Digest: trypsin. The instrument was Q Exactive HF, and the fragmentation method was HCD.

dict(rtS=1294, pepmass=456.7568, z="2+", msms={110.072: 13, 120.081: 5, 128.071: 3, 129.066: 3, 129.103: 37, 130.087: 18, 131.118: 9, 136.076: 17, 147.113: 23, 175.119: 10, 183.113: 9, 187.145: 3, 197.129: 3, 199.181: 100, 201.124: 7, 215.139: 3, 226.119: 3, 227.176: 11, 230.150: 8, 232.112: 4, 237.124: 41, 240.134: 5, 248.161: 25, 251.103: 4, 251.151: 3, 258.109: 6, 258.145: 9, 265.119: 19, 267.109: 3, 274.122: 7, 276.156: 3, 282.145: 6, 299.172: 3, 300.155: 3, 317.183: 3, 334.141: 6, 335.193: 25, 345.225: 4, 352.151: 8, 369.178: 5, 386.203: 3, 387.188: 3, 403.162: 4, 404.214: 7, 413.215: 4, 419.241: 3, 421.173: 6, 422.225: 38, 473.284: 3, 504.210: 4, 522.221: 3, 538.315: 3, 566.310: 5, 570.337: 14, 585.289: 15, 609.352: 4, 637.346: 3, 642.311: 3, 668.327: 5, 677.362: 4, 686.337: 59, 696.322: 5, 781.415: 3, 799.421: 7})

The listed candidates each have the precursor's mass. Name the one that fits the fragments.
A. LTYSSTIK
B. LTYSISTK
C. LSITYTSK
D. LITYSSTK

D, i.e. LITYSSTK. Tally of matched b and y ions: 3 for A, 5 for B, 5 for C and 8 for D.

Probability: 99%
Fragment annotation:
y1-18 129.103
y1-17 130.087
imm Y 136.076
y1 147.113
IT-28 internal 187.145
IT-18 internal 197.129
a2 199.181
IT internal 215.139
b2 227.176
y2-18 230.150
TY-28 internal 237.124
y2 248.161
YS internal 251.103
TY internal 265.119
y3-18 317.183
TYS-18 internal 334.141
y3 335.193
TYS internal 352.151
y4-18 404.214
y4 422.225
y5 585.289
y6-18 668.327
y6 686.337
y7-18 781.415
y7 799.421